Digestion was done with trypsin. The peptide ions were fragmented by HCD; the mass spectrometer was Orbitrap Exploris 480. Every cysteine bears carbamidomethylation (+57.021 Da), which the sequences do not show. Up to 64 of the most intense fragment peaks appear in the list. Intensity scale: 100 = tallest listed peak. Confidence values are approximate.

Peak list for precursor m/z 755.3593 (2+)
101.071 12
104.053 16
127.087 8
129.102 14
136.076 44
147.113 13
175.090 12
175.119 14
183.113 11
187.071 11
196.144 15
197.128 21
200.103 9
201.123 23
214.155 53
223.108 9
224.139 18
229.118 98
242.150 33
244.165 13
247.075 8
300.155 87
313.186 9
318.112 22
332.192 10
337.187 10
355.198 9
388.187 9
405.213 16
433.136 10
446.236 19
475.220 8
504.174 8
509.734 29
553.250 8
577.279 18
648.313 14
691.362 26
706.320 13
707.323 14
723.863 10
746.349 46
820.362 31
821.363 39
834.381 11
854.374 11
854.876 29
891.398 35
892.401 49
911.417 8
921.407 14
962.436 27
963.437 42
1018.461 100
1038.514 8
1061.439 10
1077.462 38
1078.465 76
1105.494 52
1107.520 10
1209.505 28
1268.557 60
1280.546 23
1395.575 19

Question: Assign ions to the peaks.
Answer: 175.119 is y1, 648.313 is y5, 834.381 is y7, 921.407 is y8, 1018.461 is y9, 509.734 is y9++, 1105.494 is y10, 553.250 is y10++, 1268.557 is y11, 242.150 is b2, 405.213 is b3, 224.139 is b2-H2O, 388.187 is b3-NH3, 475.220 is b4-NH3, 101.071 is a1, 214.155 is a2, 746.349 is parent-H2O++, 104.053 is immonium M, 136.076 is immonium Y

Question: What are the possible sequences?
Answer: QLYSPSADNVMER
Assignment confidence: 90%
Probable co-eluting peptide: IDAMDAANEMNNAK [z=2] - 147.113 is y1, 229.118 is b2, 300.155 is b3, 332.192 is y3, 446.236 is y4, 577.279 is y5, 706.320 is y6, 820.362 is y7, 891.398 is y8, 962.436 is y9, 1077.462 is y10